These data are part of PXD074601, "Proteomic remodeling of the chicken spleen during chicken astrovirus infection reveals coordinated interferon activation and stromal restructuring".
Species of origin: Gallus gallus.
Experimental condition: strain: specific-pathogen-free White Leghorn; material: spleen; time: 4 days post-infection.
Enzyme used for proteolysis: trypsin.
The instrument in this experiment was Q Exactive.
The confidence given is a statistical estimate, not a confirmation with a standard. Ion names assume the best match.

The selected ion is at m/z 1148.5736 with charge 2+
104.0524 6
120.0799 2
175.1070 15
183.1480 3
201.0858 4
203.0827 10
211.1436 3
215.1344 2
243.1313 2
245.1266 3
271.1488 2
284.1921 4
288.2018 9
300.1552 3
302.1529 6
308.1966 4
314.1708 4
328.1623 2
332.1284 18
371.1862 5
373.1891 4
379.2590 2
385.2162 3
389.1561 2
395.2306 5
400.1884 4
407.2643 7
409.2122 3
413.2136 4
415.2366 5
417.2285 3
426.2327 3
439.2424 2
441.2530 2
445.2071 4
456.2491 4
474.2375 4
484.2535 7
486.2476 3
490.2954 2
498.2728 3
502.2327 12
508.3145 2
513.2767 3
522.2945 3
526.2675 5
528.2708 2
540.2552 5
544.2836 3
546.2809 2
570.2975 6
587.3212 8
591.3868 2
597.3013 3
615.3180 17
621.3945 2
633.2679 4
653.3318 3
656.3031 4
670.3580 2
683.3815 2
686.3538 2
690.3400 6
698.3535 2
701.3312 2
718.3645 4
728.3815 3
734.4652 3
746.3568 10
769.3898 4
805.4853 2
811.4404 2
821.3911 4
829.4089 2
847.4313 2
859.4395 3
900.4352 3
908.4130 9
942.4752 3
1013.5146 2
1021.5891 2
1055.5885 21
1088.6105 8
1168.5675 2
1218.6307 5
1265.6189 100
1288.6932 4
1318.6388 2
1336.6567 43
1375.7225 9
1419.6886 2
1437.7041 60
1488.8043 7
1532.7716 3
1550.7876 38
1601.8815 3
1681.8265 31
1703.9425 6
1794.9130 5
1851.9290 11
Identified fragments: 288.20 -> y2 +LR, 690.34 -> y6, 908.41 -> y8 +SM, 1168.57 -> y10 +IF, 1265.62 -> y11 +P, 1336.66 -> y12 +A, 1437.70 -> y13 +T, 1550.79 -> y14 +L, 1681.83 -> y15 +M, 1794.91 -> y16 +L, 1851.93 -> y17 +G, 203.08 -> b2 +MA, 332.13 -> b3 +E, 445.21 -> b4 +L, 502.23 -> b5 +G, 615.32 -> b6 +L, 746.36 -> b7 +M, 859.44 -> b8 +L, 528.27 -> y4-H2O, 1318.64 -> y12-H2O, 1419.69 -> y13-H2O, 1532.77 -> y14-H2O, 597.30 -> b6-H2O, 942.48 -> b9-H2O, 1013.51 -> b10-H2O, 474.24 -> a5, 587.32 -> a6, 718.36 -> a7, 183.15 -> int. PI-CO, 201.09 -> int. AE, 211.14 -> int. PI, 243.13 -> int. EL, 300.16 -> int. ELG, 302.15 -> int. GLM, 314.17 -> int. AEL, 415.24 -> int. LGLM, 104.05 -> Imm-M, 120.08 -> Imm-F
Peptide call: MAELGLMLTAPIFSMGSEELR
Reliability: near certain
Elemental formula: C100H166N24O31S3 | Precursor error: +0.6 ppm | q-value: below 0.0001 | From protein: Proteasome activator complex subunit 1 (PSME1, A0A8V0XHF1) | Residues: 68-88